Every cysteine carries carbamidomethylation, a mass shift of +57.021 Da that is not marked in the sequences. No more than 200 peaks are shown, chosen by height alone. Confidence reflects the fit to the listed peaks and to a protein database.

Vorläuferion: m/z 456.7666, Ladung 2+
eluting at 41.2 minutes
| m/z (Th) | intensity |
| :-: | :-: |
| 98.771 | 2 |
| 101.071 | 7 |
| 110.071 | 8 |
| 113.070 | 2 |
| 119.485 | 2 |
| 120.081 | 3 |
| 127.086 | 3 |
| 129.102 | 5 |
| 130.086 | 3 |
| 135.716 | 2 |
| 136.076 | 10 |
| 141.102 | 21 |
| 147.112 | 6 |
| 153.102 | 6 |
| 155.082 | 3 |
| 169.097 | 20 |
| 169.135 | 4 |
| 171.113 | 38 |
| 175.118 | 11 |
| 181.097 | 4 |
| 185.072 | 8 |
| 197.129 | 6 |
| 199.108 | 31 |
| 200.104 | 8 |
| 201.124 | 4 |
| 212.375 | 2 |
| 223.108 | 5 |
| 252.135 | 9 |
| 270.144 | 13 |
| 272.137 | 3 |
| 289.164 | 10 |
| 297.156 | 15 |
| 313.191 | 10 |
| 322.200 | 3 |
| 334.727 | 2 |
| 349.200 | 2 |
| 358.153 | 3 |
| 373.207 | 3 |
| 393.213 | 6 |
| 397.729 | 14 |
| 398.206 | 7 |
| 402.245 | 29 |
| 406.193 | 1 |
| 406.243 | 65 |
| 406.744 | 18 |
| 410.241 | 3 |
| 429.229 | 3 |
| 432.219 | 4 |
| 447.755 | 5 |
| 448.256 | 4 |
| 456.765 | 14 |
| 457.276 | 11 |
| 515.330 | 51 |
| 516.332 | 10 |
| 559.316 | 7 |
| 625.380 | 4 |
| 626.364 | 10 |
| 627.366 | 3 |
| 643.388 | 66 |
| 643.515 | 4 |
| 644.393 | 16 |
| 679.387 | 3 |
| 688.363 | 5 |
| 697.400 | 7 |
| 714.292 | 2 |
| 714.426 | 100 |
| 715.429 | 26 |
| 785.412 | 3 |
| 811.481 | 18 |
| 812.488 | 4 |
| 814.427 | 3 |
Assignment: TPAQILNR
Posterior probability: 99%
Elemental formula: C39H69N13O12
Calculated mass: 911.5189 Da
Precursor error: -0.2 ppm
Share of listed intensity explained: 80%
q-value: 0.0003
Residues the ladder does not order: none
Fragment annotation: 175.118 (y1); 289.164 (y2); 402.245 (y3); 515.330 (y4); 643.388 (y5); 322.200 (y5++); 714.426 (y6); 811.481 (y7); 406.243 (y7++); 199.108 (b2); 270.144 (b3); 398.206 (b4); 272.137 (y2-NH3); 626.364 (y5-NH3); 697.400 (y6-NH3); 349.200 (y6-NH3++); 397.729 (y7-NH3++); 181.097 (b2-H2O); 252.135 (b3-H2O); 171.113 (a2); 456.765 (prec++); 141.102 (int PA-CO); 169.097 (int PA); 200.104 (int AQ); 297.156 (int PAQ); 410.241 (int PAQI); 101.071 (immonium Q); 406.744 (y7++ isotope); 516.332 (y4 isotope); 627.366 (y5-NH3 isotope); 644.393 (y5 isotope); 715.429 (y6 isotope); 812.488 (y7 isotope)

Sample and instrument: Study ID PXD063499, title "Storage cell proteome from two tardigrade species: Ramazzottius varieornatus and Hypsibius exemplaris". Species in the dataset: Ramazzottius varieornatus and Hypsibius exemplaris. Two tardigrade species with different desiccation tolerance were compared by proteomics of their isolated storage cells, aiming to identify protein differences that could explain the tolerance disparity. Storage cells were isolated from starved adult animals of each species. Experimental condition: material: storage cells; treatment: starved 48 h. Protein digestion was performed with trypsin. Acquisition: HCD on Orbitrap Exploris 480.